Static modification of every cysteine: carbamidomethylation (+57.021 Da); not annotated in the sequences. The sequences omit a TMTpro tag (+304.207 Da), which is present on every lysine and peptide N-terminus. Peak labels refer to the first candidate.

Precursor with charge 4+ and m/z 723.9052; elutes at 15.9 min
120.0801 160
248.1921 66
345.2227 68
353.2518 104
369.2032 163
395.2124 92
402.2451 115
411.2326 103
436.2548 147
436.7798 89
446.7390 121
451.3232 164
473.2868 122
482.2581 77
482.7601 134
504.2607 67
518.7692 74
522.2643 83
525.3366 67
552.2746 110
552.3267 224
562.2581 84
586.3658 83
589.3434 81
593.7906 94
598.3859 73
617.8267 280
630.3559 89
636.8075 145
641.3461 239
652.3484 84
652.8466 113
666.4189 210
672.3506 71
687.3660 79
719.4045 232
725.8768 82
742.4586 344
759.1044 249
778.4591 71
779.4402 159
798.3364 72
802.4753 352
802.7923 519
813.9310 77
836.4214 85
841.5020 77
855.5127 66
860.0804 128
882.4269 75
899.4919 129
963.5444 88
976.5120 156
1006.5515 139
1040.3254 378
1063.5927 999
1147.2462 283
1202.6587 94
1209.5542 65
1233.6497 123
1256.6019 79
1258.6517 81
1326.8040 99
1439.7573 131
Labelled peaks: 120.0801 [imm(F)] | 345.2227 [y3] | 402.2451 [y4] | 473.2868 [y5] | 525.3366 [a2] | 586.3658 [y6] | 666.4189 [b3] | 719.4045 [p-H2O⁴⁺] | 742.4586 [y8] | 802.4753 [b5-H2O] | 1233.6497 [b9] | 1326.8040 [y14]
What it could be:
* TFIPGQGNNAYVFPGVALGVIAGGIR [good]
Calculated monoisotopic mass: 2891.5982 Da | Protein match: NADP-dependent malic enzyme, mitochondrial (ME3, Q16798) | Organism: Homo sapiens

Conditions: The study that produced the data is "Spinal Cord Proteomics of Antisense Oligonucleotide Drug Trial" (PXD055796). The sample was prepared from Homo sapiens. Recorded for this sample: run type: fraction series; material: spinal cord tissue; extract: high-pH reversed-phase peptide fraction; fraction: 55. Proteins were cut into peptides with trypsin. Fragment spectra were generated by HCD and measured on Orbitrap Astral.